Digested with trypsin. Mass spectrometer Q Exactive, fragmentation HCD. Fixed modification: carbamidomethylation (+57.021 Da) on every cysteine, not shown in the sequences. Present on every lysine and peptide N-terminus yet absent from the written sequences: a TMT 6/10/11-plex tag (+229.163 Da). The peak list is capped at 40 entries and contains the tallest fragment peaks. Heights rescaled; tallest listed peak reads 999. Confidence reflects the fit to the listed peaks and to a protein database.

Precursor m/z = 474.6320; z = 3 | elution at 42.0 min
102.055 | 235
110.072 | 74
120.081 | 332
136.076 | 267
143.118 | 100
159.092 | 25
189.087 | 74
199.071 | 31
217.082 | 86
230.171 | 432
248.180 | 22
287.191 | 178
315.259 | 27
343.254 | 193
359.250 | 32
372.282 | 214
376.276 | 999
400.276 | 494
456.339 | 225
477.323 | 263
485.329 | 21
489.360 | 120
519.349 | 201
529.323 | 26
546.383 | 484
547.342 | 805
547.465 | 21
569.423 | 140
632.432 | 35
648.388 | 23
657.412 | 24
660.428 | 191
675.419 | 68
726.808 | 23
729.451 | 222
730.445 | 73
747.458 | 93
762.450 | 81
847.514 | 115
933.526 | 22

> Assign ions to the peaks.
376.276  y1
489.360  y2
546.383  y3
675.419  y4
762.450  y5
287.191  b1
400.276  b2
547.342  b3
660.428  b4
747.458  b5
933.526  b7
359.250  y1-NH3
657.412  y4-H2O
729.451  b5-H2O
372.282  a2
519.349  a3
632.432  a4
189.087  int SE-CO
199.071  int SE-H2O
217.082  int SE
102.055  immonium E
120.081  immonium F
230.171  intact tag

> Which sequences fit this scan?
GLFLSEGLK
Assignment confidence: near certain
Alternatives: n/a

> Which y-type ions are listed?
y1, y2, y3, y4 and y5.

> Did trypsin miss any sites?
No missed cleavages.

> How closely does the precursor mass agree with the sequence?
Error +3.2 ppm vs. calculated m/z 474.6305.